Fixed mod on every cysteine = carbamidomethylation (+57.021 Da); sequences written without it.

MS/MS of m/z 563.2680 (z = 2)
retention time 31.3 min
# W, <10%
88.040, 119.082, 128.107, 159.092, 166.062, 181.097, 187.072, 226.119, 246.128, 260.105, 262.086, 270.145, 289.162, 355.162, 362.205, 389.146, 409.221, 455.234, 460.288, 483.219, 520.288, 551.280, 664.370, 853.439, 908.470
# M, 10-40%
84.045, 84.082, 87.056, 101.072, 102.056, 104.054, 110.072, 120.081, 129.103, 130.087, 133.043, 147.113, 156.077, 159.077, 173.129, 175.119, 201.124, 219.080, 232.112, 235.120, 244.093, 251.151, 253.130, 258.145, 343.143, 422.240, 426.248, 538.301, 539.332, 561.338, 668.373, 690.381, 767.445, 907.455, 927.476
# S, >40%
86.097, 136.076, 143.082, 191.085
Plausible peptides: {"SMDQIEFQK": "85%"}
Chemical formula: C48H76N12O17S | Calculated mass: 1124.5172 Da | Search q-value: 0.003 | Precursor neutral mass: 1124.521 Da
Labelled peaks:
147.113 → y1
422.240 → y3
551.280 → y4
664.370 → y5
907.455 → y7
219.080 → b2
129.103 → y1-H2O
130.087 → y1-NH3
258.145 → y2-NH3
191.085 → a2
84.045 → Imm-E-H2O
84.082 → Imm-K-NH3
86.097 → Imm-L/I
88.040 → Imm-D
101.072 → Imm-Q
102.056 → Imm-E
104.054 → Imm-M
120.081 → Imm-F

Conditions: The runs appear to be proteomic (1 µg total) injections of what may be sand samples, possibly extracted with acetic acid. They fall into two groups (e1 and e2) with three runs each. Protease: trypsin. Fragmentation: HCD.